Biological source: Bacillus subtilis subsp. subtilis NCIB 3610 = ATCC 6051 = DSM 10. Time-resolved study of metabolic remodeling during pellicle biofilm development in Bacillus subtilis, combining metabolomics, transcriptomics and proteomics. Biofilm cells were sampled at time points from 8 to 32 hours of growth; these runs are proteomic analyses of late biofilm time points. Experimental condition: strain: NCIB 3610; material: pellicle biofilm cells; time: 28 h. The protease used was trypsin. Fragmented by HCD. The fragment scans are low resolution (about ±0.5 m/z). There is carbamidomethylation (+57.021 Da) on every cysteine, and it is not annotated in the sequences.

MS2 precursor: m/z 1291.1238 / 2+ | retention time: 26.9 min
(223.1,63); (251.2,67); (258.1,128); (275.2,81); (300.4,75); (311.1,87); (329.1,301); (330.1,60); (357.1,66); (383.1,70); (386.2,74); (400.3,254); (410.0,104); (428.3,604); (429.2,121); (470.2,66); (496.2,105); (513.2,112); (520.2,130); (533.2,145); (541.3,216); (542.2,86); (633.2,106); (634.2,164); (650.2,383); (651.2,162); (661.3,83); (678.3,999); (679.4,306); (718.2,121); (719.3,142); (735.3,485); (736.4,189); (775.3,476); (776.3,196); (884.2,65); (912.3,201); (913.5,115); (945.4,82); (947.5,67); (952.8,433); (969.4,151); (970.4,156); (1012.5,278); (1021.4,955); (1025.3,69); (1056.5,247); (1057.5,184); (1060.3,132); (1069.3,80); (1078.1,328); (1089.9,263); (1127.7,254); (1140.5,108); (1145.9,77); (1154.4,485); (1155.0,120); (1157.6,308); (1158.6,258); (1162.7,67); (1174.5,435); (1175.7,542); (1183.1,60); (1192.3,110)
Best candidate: AGAEVIHGPLNDIHTSGHGGQEEQK
Confidence: confident
Mods: none
Formula: C108H169N35O39
Calculated mass: 2580.2317 Da
Precursor mass error: +0.5 ppm
Cleavages seen: 15 of 24
Neutral mass: 2580.233 Da
Residues whose order the peaks leave open: A1-E4, P9-L10, N11-D12, I13-H14, Q24-K25
Peak assignments: 275.2 y2; 533.2 y4; 661.3 y5; 775.3 y7; 912.3 y8; 969.4 y9; 1056.5 y10; 1157.6 y11; 952.8 y18++; 1021.4 y19++; 329.1 b4; 428.3 b5; 541.3 b6; 678.3 b7; 735.3 b8; 945.4 b10; 1174.5 b12; 258.1 y2-NH3; 386.2 y3-H2O; 1140.5 y11-NH3; 311.1 b4-H2O; 400.3 a5; 513.2 a6; 429.2 b5 iso1; 542.2 b6 iso1; 679.4 b7 iso1; 736.4 b8 iso1; 776.3 y7 iso1; 913.5 y8 iso1; 1057.5 y10 iso1; 1158.6 y11 iso1